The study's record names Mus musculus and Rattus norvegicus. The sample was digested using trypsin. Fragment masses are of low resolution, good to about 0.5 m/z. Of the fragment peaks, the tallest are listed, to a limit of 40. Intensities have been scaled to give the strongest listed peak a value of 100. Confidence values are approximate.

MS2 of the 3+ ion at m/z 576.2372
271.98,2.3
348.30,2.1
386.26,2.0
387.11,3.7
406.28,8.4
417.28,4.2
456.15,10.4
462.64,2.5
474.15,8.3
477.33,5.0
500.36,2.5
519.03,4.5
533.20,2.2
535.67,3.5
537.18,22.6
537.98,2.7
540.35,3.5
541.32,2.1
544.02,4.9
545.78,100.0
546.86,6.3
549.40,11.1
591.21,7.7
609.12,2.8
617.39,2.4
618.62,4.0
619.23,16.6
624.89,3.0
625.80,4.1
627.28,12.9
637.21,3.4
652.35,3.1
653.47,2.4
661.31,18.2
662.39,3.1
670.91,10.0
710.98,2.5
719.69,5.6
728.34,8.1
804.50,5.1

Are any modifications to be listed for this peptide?
Yes. The peptide carries the following: cyclisation to pyroglutamate on the N-terminus, carbamidomethylation on C2, carbamidomethylation on C7 and carbamidomethylation on C13.

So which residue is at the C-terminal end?
K, lysine.

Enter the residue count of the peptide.
The peptide has 14 residues.

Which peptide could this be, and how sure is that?
  [Gln->pyro-Glu]-QC[Carbamidomethyl]DSYPC[Carbamidomethyl]KNNAVC[Carbamidomethyl]K - 0.99

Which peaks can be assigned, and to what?
b3 387.11
y3 406.28
y7²⁺ 417.28
b4-H2O 456.15
b4 474.15
y4 477.33
y9²⁺ 545.78
b5-H2O 619.23
b10²⁺ 625.80
y10²⁺ 627.28
b5 637.21
b11²⁺ 661.31
y11²⁺ 670.91
b12²⁺ 710.98
y12²⁺ 728.34

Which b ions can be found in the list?
b3, b4, b5, b10, b11 and b12.

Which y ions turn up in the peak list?
y3, y4, y7, y9, y10, y11 and y12.

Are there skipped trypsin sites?
The count is 1, after K8.

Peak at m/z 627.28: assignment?
The signal at m/z 627.28 is annotated y10²⁺: the last 10 residues (YPCKNNAVCK), charge 2+.